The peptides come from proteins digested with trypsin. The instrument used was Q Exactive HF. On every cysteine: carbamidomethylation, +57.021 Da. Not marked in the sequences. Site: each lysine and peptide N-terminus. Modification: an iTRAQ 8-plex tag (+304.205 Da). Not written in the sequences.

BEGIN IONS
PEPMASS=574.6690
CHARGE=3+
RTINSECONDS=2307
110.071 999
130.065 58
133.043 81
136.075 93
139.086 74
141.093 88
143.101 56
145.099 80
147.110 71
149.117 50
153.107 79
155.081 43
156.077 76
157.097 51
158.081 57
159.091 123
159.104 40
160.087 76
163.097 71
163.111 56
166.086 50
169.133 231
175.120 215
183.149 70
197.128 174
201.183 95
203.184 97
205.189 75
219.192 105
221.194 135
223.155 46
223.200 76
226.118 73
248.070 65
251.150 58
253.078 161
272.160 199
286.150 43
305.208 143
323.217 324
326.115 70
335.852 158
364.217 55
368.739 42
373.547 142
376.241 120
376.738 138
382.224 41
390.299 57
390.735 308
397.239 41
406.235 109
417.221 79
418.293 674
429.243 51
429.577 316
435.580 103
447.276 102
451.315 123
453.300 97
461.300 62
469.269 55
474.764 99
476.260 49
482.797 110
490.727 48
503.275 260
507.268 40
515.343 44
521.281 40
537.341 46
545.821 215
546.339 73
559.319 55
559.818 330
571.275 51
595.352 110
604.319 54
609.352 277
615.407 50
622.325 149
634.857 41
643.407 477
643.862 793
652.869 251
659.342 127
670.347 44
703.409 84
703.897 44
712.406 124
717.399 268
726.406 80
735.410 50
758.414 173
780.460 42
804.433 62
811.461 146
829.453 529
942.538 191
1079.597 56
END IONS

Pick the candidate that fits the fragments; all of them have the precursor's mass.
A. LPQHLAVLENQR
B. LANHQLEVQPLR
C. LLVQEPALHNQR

The answer is A, LPQHLAVLENQR.

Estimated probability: 99%
Matched peaks:
110.071 → immonium H
175.120 → y1
223.155 → int. HL-CO
226.118 → int. PQ
251.150 → int. HL
286.150 → y2-NH3
382.224 → b4-NH3(2+)
390.299 → a1
390.735 → b4(2+)
417.221 → y3
418.293 → b1
447.276 → b5(2+)
476.260 → int. PQHL
482.797 → b6(2+)
515.343 → b2
604.319 → y10(2+)
615.407 → a3
643.407 → b3
643.862 → y11-H2O(2+)
652.869 → y11(2+)
659.342 → y5
758.414 → y6
780.460 → b4
829.453 → y7
942.538 → y8
1079.597 → y9